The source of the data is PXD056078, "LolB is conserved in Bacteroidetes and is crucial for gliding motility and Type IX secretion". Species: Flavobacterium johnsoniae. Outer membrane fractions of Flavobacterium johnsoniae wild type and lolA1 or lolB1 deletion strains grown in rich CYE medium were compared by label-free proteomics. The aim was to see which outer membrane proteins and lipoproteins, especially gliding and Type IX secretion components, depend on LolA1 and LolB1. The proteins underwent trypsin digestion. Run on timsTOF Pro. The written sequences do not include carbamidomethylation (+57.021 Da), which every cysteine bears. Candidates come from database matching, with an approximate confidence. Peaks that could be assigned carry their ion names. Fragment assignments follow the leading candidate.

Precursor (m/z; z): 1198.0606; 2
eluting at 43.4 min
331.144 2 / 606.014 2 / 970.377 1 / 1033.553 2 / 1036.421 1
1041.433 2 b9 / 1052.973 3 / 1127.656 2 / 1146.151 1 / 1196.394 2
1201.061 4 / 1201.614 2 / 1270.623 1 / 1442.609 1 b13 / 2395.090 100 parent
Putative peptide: KYAEEMSMAAAQMESLNSLYK
Confidence: weak, 60%
Lower-ranked matches: other (weak, 40%)
Observed mass: 2394.107 Da